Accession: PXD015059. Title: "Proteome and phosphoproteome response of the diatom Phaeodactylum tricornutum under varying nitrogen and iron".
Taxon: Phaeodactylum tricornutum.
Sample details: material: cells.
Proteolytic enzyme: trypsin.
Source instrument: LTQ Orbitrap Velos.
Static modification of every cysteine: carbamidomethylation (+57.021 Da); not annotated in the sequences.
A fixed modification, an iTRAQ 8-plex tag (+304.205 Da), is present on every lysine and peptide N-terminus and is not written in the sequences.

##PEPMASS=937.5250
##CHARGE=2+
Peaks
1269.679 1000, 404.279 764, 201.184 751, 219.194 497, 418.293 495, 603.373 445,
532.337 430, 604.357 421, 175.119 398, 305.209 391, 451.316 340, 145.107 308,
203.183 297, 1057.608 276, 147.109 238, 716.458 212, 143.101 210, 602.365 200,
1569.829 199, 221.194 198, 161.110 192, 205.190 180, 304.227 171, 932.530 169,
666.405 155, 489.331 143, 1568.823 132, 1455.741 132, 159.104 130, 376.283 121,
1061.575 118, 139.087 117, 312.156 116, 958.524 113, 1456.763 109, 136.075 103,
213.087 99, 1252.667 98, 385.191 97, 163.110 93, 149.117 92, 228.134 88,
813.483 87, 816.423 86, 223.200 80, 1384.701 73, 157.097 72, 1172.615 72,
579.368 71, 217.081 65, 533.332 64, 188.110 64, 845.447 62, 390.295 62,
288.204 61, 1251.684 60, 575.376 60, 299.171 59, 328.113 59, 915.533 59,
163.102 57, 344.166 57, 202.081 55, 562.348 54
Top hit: VQALTDEFSQK, 99%
Mods: only the fixed ones
Elemental formula: C69[13C]14H136N20[15N]2O26
Precursor error: -2.8 ppm
Intensity explained: 27%
Cleavages seen: 9 of 10
Protein: Saccharopine dehydrogenase NADP binding domain-containing protein (PHATRDRAFT_41409, B7GE54)
Protein positions: 1080-1090
Precursor neutral mass: 1873.035 Da
Order taken from the database: T5-D6
Peak identities:
mz,ion
451.316,y(1)
579.368,y(2)
666.405,y(3)
404.279,b(1)
532.337,b(2)
603.373,b(3)
716.458,b(4)
932.530,b(6)
1061.575,b(7)
562.348,y(2)-NH3
376.283,a(1)
575.376,a(3)
305.209,cleaved tag